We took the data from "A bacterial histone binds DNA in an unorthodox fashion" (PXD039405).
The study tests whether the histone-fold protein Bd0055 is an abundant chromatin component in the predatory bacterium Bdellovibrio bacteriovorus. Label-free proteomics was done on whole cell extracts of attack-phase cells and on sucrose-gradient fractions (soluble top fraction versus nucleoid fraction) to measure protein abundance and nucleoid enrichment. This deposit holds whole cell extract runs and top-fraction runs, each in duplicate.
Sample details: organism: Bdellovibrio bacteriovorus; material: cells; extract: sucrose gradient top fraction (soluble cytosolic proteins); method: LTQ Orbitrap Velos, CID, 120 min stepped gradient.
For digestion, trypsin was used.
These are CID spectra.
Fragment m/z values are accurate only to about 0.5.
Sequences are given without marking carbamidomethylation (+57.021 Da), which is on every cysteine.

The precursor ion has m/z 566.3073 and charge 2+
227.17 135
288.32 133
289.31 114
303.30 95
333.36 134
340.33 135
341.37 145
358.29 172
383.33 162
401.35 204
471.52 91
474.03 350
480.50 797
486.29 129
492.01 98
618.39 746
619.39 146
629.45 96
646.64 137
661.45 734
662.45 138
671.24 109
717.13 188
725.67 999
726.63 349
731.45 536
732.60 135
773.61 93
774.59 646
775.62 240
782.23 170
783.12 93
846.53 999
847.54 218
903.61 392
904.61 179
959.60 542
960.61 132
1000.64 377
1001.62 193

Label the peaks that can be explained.
* 303.30 = y2
* 383.33 = b4-18
* 401.35 = b4
* 471.52 = y8-18^2
* 480.50 = y8^2
* 486.29 = y4-17
* 618.39 = y5
* 619.39 = y5 isotope
* 629.45 = b6
* 731.45 = y6
* 732.60 = y6 isotope
* 846.53 = y7
* 847.54 = y7 isotope
* 959.60 = y8
* 960.61 = y8 isotope

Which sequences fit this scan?
TAIDLDSLQR - very strong, 99%

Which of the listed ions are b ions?
b4 and b6.

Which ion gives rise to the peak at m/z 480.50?
At m/z 480.50: y8^2, corresponding to the last 8 residues (IDLDSLQR), charge 2+.

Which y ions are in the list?
y2, y5, y6, y7 and y8.

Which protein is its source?
Putative adenylate cyclase (cyaA10, Q6MJU7, Bdellovibrio bacteriovorus), residues 148 to 157.